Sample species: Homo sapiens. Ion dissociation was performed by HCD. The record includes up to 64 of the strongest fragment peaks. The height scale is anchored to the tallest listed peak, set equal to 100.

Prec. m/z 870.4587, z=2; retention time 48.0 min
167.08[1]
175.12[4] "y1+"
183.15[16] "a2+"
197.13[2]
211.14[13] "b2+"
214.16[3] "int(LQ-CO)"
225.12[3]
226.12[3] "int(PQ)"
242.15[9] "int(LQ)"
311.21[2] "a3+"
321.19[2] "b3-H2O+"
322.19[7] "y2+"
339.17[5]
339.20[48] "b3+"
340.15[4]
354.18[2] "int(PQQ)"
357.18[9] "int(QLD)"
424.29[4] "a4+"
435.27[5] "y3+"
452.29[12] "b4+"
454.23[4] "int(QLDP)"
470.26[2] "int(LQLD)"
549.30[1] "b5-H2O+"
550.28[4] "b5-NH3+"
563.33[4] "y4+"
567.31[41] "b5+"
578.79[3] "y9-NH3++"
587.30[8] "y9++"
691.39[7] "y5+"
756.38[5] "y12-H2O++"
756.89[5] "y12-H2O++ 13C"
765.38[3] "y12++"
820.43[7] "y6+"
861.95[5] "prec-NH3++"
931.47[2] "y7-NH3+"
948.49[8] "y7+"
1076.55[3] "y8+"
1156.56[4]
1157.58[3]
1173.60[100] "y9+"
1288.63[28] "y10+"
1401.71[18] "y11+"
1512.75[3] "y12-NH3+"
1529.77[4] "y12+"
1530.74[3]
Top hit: PLQLDPQQEQQLFR - almost certain, 99%
PTMs: none
Formula: C77H122N22O24
Backbone bonds with an ion: 12 of 13
Protein: GAS2-like protein 1 (GAS2L1, Q99501)
Residues: 506-519
Organism: Homo sapiens
Order taken from the database: P1-L2